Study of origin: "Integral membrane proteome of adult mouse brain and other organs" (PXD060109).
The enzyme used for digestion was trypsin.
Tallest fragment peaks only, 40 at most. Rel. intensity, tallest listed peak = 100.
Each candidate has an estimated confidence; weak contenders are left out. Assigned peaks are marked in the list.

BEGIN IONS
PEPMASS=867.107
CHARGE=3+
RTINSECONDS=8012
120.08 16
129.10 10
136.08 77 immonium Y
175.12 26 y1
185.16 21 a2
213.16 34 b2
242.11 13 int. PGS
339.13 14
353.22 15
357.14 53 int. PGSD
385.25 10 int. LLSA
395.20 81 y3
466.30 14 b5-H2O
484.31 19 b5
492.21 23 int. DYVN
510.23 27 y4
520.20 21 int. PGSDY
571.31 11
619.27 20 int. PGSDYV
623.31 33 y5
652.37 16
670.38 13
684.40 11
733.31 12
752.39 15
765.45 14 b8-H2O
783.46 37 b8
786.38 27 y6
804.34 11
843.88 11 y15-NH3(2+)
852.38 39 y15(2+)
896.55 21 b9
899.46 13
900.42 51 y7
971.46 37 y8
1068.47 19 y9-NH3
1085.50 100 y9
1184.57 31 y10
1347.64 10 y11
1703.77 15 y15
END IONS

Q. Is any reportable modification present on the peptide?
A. The answer is no.

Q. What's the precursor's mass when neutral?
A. A neutral mass of 2598.299 Da follows from (m/z − 1.00728) × 3.

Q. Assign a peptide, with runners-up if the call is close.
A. VLLSAIEGIPGSDYVNANYIDGYR [high]